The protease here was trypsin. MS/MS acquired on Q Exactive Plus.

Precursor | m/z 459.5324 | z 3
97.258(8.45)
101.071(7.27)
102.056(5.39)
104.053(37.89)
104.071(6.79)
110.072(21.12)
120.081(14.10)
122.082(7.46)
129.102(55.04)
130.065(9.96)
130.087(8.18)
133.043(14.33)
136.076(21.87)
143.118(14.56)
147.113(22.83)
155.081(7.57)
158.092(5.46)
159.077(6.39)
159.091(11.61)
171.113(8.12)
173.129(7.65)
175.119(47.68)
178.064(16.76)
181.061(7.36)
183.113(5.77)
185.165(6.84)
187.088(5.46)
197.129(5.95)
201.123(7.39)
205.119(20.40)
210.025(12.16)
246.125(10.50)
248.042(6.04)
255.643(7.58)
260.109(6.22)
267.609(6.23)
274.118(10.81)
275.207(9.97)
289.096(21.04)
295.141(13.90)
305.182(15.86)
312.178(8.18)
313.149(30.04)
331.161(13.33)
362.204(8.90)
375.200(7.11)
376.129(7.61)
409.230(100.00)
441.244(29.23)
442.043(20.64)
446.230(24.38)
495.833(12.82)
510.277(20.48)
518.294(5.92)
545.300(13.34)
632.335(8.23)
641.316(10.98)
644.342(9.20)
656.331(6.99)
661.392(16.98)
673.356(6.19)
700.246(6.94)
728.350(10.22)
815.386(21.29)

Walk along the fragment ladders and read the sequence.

The precursor sits at m/z 459.5324 with charge 3+, so the neutral mass is 1375.575 Da.

y fragments, read from the C-terminus, starting with one water and one proton (19.018):
y1 175.119: +156.101 = R
y2 312.178: +137.059 = H
y3 409.230: +97.052 = P
y4 510.277: +101.047 = T
y5 641.316: +131.039 = M
y6 728.350: +87.034 = S
y7 815.386: +87.036 = S
Spacing between the final y ion and MH+: 561.20 = a stretch of undetermined residues

b ions in order from the N-terminus, measured from a proton (1.007):
b2 289.096: +288.089 = a gap that fits C(+57.02) + Q (order open)
b3 376.129: +87.033 = S

Across the two ladders, b 376.129 to the complement of y 815.386: 186.07 = W

Sequence with mass gaps: <288.089>SWSSMTPHR.

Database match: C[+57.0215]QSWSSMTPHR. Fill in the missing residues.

288.089 Da is C[+57.0215]Q, whose residues add up to 288.089.
The peptide's calculated mass is 1375.576 Da.

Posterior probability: 0.99
Peaks accounted for: 101.071 (immonium Q), 104.053 (immonium M), 110.072 (immonium H), 133.043 (a1+), 158.092 (y1-NH3+), 159.091 (immonium W), 175.119 (y1+), 205.119 (y3++), 255.643 (y4++), 289.096 (b2+), 312.178 (y2+), 376.129 (b3+), 409.230 (y3+), 510.277 (y4+), 641.316 (y5+), 728.350 (y6+), 815.386 (y7+)